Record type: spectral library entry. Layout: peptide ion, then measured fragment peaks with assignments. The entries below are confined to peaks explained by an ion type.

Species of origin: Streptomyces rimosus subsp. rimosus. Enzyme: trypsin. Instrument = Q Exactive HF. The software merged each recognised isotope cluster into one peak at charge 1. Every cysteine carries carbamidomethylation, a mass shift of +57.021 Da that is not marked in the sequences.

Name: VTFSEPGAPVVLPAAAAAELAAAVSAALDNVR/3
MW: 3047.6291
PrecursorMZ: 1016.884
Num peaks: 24
240.135 15 internal-PAA
311.173 15 internal-PAAA
388.232 29 y3+
503.260 27 y4+
521.313 11 internal-PGAPVV
546.259 24 b5-H2O+
564.270 34 b5+
616.345 27 y5+
687.381 44 y6+
758.419 59 y7+
771.366 17 b8-H2O+
789.380 33 b8+
845.451 100 y8+
944.522 99 y9+
1084.563 16 b11+
1086.595 93 y11+
1157.630 68 y12+
1197.654 34 b12+
1270.710 22 y13+
1399.774 25 y14+
1436.785 26 b15+
1470.803 12 y15+
1507.820 44 b16+
1649.890 20 b18+
Assignment confidence: 0.99

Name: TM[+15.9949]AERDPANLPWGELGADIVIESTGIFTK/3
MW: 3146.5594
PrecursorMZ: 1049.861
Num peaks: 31
256.145 10 internal-PW-CO
284.140 14 internal-PW
300.156 6 internal-GEL
341.161 10 internal-PWG
357.179 7 internal-GELG
395.229 17 y3+
470.204 25 internal-PWGE
565.340 9 y5+
583.289 12 internal-PWGEL
666.380 9 y6+
720.298 10 b6+
753.416 12 y7+
882.458 22 y8+
888.390 11 b8+
995.543 33 y9+
1002.432 38 b9+
1051.519 23 b10-CH4SO+
1087.522 29 a10+
1094.612 33 y10+
1098.493 15 b10-NH3+
1115.517 100 b10+
1207.697 13 y11+
1322.724 19 y12+
1393.758 12 y13+
1398.646 8 b12+
1450.780 44 y14+
1455.669 8 b13+
1563.866 12 y15+
1584.714 15 b14+
1749.929 13 y17+
2033.062 10 y19+
Assignment confidence: 0.99

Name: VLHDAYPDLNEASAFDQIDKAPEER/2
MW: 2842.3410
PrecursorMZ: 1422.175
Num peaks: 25
253.093 21 internal-HD
304.163 14 y2+
350.219 21 b3+
465.252 24 b4+
530.258 48 y4+
536.284 62 b5+
601.294 38 y5+
671.353 30 a6+
699.348 85 b6+
729.391 79 y6+
844.414 14 y7+
911.429 20 b8+
1085.558 55 y9+
1413.158 18 prec-H2O++
1505.715 17 y13+
1576.769 17 y14+
1705.825 12 y15+
1758.794 16 b16+
1819.850 21 y16+
1932.945 50 y17+
2114.945 17 b19+
2126.999 14 y19-H2O+
2145.006 100 y19+
2379.118 30 y21+
2631.206 41 y23+
Assignment confidence: 0.99

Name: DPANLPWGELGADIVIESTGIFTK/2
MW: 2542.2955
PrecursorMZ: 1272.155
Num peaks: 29
213.088 12 b2+
266.114 8 b3-H2O+
283.141 16 internal-PAN
284.126 22 b3+
381.140 14 b4-NH3+
395.230 17 y3+
396.226 26 internal-PANL
398.168 100 b4+
470.204 20 internal-PWGE
483.258 24 a5+
494.226 16 b5-NH3+
511.253 90 b5+
565.342 12 y5+
583.288 14 internal-PWGEL
666.386 12 y6+
753.417 28 y7+
882.459 30 y8+
995.543 33 y9+
1094.611 25 y10+
1207.697 19 y11+
1322.724 18 y12+
1393.760 13 y13+
1450.779 61 y14+
1563.867 28 y15+
1692.913 10 y16+
1749.932 49 y17+
1936.011 18 y18+
2033.065 32 y19+
2034.063 68 y19+ iso1
Assignment confidence: 0.99